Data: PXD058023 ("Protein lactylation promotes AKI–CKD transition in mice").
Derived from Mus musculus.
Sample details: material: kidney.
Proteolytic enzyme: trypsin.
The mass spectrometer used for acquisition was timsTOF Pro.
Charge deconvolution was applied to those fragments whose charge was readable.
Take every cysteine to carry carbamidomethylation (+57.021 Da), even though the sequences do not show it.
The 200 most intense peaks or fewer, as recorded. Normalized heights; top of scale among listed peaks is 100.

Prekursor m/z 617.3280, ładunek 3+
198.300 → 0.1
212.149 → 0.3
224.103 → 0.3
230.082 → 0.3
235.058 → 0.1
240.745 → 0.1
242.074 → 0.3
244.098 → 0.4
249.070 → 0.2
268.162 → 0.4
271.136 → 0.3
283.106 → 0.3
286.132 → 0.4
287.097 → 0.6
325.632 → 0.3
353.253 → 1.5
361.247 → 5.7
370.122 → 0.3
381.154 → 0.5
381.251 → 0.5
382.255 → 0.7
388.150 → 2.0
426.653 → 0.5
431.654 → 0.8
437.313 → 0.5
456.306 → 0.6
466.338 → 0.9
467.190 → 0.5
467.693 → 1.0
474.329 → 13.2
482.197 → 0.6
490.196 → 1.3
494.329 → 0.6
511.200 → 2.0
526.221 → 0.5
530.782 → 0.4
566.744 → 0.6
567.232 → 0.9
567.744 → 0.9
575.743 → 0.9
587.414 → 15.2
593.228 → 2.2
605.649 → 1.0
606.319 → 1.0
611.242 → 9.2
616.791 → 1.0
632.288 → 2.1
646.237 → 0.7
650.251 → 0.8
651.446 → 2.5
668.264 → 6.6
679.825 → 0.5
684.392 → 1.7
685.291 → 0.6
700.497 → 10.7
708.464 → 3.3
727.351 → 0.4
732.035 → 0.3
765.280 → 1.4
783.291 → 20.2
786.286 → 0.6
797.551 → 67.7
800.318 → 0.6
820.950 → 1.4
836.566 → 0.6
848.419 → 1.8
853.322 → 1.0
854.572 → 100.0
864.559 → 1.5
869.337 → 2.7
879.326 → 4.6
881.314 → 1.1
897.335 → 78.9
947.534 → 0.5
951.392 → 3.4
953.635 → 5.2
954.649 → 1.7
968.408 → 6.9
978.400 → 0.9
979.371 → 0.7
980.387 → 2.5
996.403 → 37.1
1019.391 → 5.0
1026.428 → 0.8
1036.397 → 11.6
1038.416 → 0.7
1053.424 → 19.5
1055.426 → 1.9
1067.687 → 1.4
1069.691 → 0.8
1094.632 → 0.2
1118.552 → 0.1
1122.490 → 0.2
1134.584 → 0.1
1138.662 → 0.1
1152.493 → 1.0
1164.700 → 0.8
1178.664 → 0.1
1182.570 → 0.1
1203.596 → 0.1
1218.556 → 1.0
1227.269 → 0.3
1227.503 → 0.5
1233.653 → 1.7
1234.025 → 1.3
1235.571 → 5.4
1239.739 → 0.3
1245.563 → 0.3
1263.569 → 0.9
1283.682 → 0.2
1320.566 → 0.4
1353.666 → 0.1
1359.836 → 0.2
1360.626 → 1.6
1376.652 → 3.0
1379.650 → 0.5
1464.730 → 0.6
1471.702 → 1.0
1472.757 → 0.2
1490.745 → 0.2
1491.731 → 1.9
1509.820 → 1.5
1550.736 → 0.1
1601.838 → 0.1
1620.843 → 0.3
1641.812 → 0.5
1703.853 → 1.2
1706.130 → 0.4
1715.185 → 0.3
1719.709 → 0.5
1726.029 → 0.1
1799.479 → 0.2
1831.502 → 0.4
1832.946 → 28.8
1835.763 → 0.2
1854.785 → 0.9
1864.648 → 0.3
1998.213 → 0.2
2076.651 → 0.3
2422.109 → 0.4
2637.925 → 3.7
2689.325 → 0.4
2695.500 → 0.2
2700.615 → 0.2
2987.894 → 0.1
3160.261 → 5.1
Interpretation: HNEETGDNVGPLIIK(hib)K (probable)
Formula: C80H132N22O28 | Error: +2.2 ppm | Explained intensity: 80% | Cleavages seen: 12 of 15 | Protein match: CDGSH iron-sulfur domain-containing protein 1 (Cisd1, Q91WS0) | Order not shown by the fragments: H1-E3, E4-T5
Peak identities:
854.572,y(7)
897.335,b(8)
797.551,y(6)
996.403,b(9)
783.291,b(7)
1053.424,b(10)
587.414,y(4)
474.329,y(3)
1036.397,b(10)-NH3
700.497,y(5)
611.242,b(5)
968.408,a(9)
668.264,b(6)
361.247,y(2)
1235.571,a(12)
953.635,y(8)
879.326,b(8)-H2O
1376.652,b(13)
869.337,a(8)
651.446,int(PLIIK(hib))
593.228,b(5)-H2O
632.288,b(12)++
765.280,b(7)-H2O
1067.687,y(9)
490.196,b(9)-NH3++
1703.853,b(15)
575.743,b(11)++
978.400,b(9)-H2O
567.232,b(11)-NH3++
1263.569,b(12)
1164.700,y(10)-H2O
650.251,b(6)-H2O
979.371,b(9)-NH3
287.097,int(GDN)
381.154,b(3)
381.251,int(GPLI)
679.825,b(13)-H2O++
437.313,int(PLII)
325.632,b(6)-H2O++
1239.739,y(11)